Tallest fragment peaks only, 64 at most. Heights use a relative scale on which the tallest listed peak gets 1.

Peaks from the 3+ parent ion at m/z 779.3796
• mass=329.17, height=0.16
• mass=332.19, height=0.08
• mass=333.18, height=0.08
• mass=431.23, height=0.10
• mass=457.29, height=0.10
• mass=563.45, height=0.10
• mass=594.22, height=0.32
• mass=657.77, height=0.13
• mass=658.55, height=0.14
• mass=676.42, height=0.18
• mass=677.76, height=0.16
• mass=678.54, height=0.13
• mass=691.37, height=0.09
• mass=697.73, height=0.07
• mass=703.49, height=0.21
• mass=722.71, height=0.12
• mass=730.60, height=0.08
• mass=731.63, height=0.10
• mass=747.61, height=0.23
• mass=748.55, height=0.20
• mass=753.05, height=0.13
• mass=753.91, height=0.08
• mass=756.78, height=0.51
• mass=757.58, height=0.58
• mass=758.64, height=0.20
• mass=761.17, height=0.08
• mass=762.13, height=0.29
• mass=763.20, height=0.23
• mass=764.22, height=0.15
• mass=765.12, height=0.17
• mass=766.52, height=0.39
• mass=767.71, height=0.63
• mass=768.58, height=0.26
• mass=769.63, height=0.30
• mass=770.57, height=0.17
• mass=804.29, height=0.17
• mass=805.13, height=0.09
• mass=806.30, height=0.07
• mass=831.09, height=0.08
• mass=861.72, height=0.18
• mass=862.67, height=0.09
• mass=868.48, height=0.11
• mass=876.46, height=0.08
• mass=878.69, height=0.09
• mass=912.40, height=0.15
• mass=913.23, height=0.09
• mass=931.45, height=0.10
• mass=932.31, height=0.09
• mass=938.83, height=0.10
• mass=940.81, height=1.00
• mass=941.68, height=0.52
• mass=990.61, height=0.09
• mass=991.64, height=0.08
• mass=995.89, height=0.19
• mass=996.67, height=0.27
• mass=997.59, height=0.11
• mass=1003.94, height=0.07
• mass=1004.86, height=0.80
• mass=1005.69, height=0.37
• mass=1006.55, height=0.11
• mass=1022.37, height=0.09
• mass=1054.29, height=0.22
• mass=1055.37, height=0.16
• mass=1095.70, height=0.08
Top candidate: DNVQGTDYEKPVNEAITSVEK, almost certain
PTMs: none
Monoisotopic mass: 2335.1179 Da
Precursor mass error: -0.4 ppm
Matched intensity: 34%
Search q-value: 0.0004
Assignments: y17++ at 940.81 | y18++ at 1004.86 | y11++ at 594.22 | y7+ at 747.61 | y19++ at 1054.29 | y6+ at 676.42 | y15++ at 861.72 | y14++ at 804.29 | b3+ at 329.17 | y16++ at 912.40 | y12++ at 657.77 | y13++ at 722.71 | b4+ at 457.29 | y5+ at 563.45 | b9+ at 1022.37 | y9+ at 990.61 | y8+ at 876.46 | b20++ at 1095.70 | b15++ at 831.09

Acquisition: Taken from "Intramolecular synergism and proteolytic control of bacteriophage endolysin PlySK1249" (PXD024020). The study's record names Streptococcus agalactiae FSL S3-026 and Streptococcus dysgalactiae subsp. equisimilis SK1249. Peptidoglycan digests were filtered (5 kDa) and C18-desalted; gel bands and FASP-digested fractions were trypsin-digested. Nano-LC C18 reversed phase, data-dependent HCD on Q Exactive Plus or Orbitrap Fusion. The peptides come from proteins digested with trypsin. Fragments were measured at unit resolution, so match them within 0.5 m/z.